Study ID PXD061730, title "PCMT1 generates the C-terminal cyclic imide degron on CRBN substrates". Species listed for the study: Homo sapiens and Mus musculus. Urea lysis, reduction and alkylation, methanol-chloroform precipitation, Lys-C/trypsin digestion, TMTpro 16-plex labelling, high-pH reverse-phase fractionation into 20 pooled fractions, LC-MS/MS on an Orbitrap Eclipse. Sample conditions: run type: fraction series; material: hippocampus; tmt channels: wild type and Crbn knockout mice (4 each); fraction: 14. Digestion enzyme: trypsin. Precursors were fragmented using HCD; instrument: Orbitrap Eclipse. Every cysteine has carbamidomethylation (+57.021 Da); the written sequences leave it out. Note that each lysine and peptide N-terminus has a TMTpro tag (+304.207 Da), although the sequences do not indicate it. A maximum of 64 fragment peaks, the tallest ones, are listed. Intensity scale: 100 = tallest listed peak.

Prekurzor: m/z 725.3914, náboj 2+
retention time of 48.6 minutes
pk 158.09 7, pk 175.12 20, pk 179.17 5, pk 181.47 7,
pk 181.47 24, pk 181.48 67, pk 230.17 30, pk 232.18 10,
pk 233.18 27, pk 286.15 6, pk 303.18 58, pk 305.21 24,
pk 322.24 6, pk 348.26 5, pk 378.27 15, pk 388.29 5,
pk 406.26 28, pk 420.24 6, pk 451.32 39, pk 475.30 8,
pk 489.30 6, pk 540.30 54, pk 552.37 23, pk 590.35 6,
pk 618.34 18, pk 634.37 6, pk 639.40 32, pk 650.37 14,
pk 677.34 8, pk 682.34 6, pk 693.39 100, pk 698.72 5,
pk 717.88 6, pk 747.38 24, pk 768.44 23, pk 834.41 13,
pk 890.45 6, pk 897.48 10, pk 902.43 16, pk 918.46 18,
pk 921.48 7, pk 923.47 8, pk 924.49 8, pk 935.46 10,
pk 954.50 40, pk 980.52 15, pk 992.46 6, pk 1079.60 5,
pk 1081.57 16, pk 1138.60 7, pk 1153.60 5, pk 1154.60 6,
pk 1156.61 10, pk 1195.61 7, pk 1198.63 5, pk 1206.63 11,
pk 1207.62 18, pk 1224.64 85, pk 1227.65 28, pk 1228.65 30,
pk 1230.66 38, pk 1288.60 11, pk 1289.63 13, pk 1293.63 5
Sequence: TM[+15.9949]EESTK
Confidence: probable
Calculated monoisotopic mass: 1448.7678 Da | Mass error: +0.3 ppm | Bond coverage: 6 of 6 | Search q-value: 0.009 | From protein: La-related protein 7 (Larp7, Q05CL8) | Protein positions: 8-14 | Taxon: Mus musculus | Precursor neutral mass: 1448.768 Da | Order not shown by the fragments: none
Ion assignments: {"tag ion": 305.21, "a1": 378.27, "b1": 406.26, "y1": 451.32, "b2-64": 489.30, "y2": 552.37, "b3-64": 618.34, "y3": 639.40, "b3": 682.34, "p-64^2": 693.39, "b4-64": 747.38, "y4": 768.44, "b5-64": 834.41, "y5": 897.48, "b6-64": 935.46, "y6-64": 980.52}